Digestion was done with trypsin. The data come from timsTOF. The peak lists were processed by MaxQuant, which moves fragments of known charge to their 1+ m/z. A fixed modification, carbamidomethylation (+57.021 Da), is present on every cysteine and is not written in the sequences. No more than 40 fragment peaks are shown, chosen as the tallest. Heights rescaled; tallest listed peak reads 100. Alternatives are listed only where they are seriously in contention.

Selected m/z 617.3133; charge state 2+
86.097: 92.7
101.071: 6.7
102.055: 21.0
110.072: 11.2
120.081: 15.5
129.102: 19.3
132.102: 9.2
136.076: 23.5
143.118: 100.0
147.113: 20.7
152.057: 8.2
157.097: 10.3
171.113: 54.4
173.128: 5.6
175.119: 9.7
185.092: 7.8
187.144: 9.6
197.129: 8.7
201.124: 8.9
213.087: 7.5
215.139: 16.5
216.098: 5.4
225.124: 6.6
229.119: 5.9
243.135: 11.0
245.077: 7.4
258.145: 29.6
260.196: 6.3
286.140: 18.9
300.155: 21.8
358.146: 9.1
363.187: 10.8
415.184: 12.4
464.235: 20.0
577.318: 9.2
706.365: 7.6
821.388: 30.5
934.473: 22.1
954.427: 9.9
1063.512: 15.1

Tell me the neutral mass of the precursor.
1232.612 Da, the result of (m/z minus 1.00728) times 2.

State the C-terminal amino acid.
Residue: lysine (K).

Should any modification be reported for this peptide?
None.

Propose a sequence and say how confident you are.
#1 GLELDEITSEK: 99%

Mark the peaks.
86.097 is imm L/I | 102.055 is imm E | 129.102 is y1-H2O | 143.118 is a2 | 147.113 is y1 | 171.113 is b2 | 187.144 is IT-CO internal | 197.129 is IT-H2O internal | 201.124 is LD-CO internal | 215.139 is IT internal | 225.124 is LE-H2O internal | 229.119 is LD internal | 243.135 is LE internal | 245.077 is DE internal | 258.145 is y2-H2O | 300.155 is b3 | 363.187 is y3 | 464.235 is y4 | 577.318 is y5 | 706.365 is y6 | 821.388 is y7 | 934.473 is y8 | 1063.512 is y9

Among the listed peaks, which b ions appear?
b2 and b3.

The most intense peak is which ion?
The ion observed at m/z 143.118 is a2. It represents the first 2 residues (GL), charge 1+, minus CO.